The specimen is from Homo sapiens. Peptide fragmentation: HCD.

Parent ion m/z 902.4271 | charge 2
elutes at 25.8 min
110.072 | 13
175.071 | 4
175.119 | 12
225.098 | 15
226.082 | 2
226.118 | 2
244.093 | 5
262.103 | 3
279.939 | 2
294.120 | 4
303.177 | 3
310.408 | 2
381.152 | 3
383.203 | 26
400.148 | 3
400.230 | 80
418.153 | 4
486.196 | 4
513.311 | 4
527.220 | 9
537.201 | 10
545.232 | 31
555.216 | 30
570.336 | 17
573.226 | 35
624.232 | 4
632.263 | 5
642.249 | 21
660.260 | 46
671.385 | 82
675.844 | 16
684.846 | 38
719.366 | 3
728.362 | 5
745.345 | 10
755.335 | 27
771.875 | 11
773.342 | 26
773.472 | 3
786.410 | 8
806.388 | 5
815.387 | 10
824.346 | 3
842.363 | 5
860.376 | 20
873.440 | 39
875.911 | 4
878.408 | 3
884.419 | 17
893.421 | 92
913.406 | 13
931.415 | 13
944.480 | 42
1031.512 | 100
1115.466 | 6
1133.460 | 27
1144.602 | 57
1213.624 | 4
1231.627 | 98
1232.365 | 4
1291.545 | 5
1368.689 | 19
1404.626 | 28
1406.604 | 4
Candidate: SSSSSHSLSASDTGLPQR [99%]
Modified residues: none; Molecular formula: C71H118N24O31; Theoretical neutral mass: 1802.8395 Da; Matched intensity: 93%; Protein: 3-phosphoinositide-dependent protein kinase 1 (PDPK1, O15530); Location: 390-407; Protein's organism: Homo sapiens; Residues the ladder does not order: none
Fragment assignments:
110.072 | 13 = imm H
175.071 | 4 = b2
175.119 | 12 = y1
225.098 | 15 = int SH
226.082 | 2 = none
226.118 | 2 = int PQ
244.093 | 5 = b3-H2O
262.103 | 3 = b3
279.939 | 2 = none
294.120 | 4 = none
303.177 | 3 = y2
310.408 | 2 = none
381.152 | 3 = none
383.203 | 26 = y3-NH3
400.148 | 3 = none
400.230 | 80 = y3
418.153 | 4 = b5-H2O
486.196 | 4 = none
513.311 | 4 = y4
527.220 | 9 = none
537.201 | 10 = none
545.232 | 31 = a6
555.216 | 30 = b6-H2O
570.336 | 17 = y5
573.226 | 35 = b6
624.232 | 4 = none
632.263 | 5 = a7
642.249 | 21 = b7-H2O
660.260 | 46 = b7
671.385 | 82 = y6
675.844 | 16 = y13-H2O^2
684.846 | 38 = y13^2
719.366 | 3 = y14-H2O^2
728.362 | 5 = y14^2
745.345 | 10 = a8
755.335 | 27 = b8-H2O
771.875 | 11 = y15^2
773.342 | 26 = b8
773.472 | 3 = none
786.410 | 8 = y7
806.388 | 5 = y16-H2O^2
815.387 | 10 = none
824.346 | 3 = none
842.363 | 5 = b9-H2O
860.376 | 20 = b9
873.440 | 39 = y8
875.911 | 4 = none
878.408 | 3 = none
884.419 | 17 = none
893.421 | 92 = precursor-H2O^2
913.406 | 13 = b10-H2O
931.415 | 13 = b10
944.480 | 42 = y9
1031.512 | 100 = y10
1115.466 | 6 = b12-H2O
1133.460 | 27 = b12
1144.602 | 57 = y11
1213.624 | 4 = y12-H2O
1231.627 | 98 = y12
1232.365 | 4 = none
1291.545 | 5 = b14
1368.689 | 19 = y13
1404.626 | 28 = b15
1406.604 | 4 = none